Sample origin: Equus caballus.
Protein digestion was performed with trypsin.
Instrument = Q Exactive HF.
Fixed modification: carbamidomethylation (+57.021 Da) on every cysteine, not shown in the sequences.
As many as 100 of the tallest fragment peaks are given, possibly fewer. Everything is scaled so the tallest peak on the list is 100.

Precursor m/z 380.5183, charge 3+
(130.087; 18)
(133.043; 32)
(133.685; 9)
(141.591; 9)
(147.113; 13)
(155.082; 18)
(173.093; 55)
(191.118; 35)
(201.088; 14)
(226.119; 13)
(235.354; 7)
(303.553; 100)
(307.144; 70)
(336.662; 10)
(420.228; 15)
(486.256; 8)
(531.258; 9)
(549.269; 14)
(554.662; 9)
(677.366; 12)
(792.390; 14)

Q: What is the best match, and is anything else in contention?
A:
1. FAEDKEICK, very high, 99%

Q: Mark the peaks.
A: 130.087 [y1-NH3]; 133.043 [immonium C(cam)]; 147.113 [y1]; 173.093 [int. AE-CO]; 191.118 [a2]; 201.088 [int. AE]; 307.144 [y2]; 420.228 [y3]; 486.256 [int. DKEI]; 531.258 [y4-H2O]; 549.269 [y4]; 677.366 [y5]; 792.390 [y6]

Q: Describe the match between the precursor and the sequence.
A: That is an error of +0.2 ppm, since the calculated m/z is 380.5182.